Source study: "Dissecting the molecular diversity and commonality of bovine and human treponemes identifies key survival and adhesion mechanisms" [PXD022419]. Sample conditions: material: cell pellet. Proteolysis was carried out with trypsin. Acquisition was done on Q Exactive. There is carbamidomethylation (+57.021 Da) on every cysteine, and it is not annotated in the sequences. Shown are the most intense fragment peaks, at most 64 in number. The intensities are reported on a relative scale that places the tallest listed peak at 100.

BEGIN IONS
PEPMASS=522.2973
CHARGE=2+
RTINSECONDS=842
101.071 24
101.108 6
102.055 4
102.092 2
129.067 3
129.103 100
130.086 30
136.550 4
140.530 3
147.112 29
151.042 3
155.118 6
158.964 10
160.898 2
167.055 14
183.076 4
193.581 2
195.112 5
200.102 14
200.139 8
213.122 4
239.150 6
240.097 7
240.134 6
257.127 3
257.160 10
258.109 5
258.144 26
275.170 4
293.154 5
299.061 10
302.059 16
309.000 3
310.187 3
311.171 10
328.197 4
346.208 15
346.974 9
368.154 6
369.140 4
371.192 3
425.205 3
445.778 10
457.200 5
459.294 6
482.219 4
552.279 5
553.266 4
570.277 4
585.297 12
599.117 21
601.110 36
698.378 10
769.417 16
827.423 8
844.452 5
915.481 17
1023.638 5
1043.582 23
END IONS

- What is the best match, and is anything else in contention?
  KAQQELAQK, probability 99%

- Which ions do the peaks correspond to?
  m/z 101.07: imm Q
m/z 101.11: a1
m/z 102.06: imm E
m/z 129.10: y1-H2O
m/z 130.09: y1-NH3
m/z 147.11: y1
m/z 200.14: b2
m/z 257.16: y2-H2O
m/z 258.14: y2-NH3
m/z 275.17: y2
m/z 293.15: b5^2
m/z 310.19: b3-H2O
m/z 311.17: b3-NH3
m/z 328.20: b3
m/z 346.21: y3
m/z 371.19: QEL internal
m/z 457.20: AQQE internal
m/z 459.29: y4
m/z 585.30: b5
m/z 698.38: b6
m/z 769.42: b7
m/z 827.42: y7-NH3
m/z 844.45: y7
m/z 915.48: y8
m/z 1043.58: parent

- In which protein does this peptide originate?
  Tetratricopeptide repeat protein (Modular protein) (TPHV1_40136, A0A0B7GVW0, Treponema phagedenis), residues 200 to 208; the same sequence is also encoded elsewhere (other genes: 1).

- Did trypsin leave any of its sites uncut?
  Cleavage did not occur after K1; the total is 1.

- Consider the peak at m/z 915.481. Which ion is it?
  m/z 915.481 is y8: the last 8 residues (AQQELAQK), charge 1+.